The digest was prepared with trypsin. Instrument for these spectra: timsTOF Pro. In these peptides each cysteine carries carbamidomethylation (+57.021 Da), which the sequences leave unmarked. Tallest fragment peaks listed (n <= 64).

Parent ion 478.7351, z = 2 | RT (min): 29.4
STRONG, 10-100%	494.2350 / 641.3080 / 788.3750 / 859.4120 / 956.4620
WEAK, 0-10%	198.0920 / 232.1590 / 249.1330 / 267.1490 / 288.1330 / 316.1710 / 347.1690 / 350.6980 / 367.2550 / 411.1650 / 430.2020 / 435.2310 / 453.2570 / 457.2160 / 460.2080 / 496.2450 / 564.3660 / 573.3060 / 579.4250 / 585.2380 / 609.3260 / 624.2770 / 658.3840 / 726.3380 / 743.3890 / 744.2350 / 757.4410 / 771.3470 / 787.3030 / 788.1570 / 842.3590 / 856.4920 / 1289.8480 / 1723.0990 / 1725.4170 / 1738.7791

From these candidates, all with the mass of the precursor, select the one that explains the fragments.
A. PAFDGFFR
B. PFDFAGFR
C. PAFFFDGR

C
Matches among the b and y ions: 5 for A, 2 for B and 7 for C.

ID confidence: firm, 99%
Matched peaks: y6 at 788.3750; y7 at 859.4120; y5 at 641.3080; prec at 956.4620; y4 at 494.2350; y6-NH3 at 771.3470; b3 at 316.1710; y3 at 347.1690; y5-NH3 at 624.2770; y7 2+ at 430.2020